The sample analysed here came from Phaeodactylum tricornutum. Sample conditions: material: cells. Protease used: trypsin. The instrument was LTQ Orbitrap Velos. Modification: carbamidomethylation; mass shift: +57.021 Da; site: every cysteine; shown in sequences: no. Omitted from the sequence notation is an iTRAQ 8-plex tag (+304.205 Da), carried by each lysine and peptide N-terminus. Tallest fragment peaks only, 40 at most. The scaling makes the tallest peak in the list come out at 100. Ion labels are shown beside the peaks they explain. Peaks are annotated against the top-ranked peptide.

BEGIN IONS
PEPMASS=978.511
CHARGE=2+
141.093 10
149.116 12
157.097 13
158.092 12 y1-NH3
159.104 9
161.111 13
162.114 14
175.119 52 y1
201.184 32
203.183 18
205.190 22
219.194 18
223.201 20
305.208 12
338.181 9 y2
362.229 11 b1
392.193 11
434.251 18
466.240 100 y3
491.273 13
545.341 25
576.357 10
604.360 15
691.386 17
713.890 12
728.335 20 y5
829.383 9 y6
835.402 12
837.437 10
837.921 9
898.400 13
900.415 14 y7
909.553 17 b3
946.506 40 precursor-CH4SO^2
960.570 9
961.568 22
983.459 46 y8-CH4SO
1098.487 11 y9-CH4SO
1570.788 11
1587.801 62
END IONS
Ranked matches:
1. GKDM(ox)ATFDQYR, probability 99%
PTMs: oxidation on M4; Formula: C71[13C]14H134N22[15N]2O26S; Theoretical neutral mass: 1955.0032 Da; Explained intensity: 43%; Backbone bonds with an ion: 8 of 10; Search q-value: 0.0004; From protein: Protein fucoxanthin chlorophyll a/c protein (PTTT1_LOCUS43426, A0A8J9X5X0); Protein positions: 54-64; Protein's organism: Phaeodactylum tricornutum; Measured neutral mass: 1955.007 Da; Residues the ladder does not order: K2-D3, F7-D8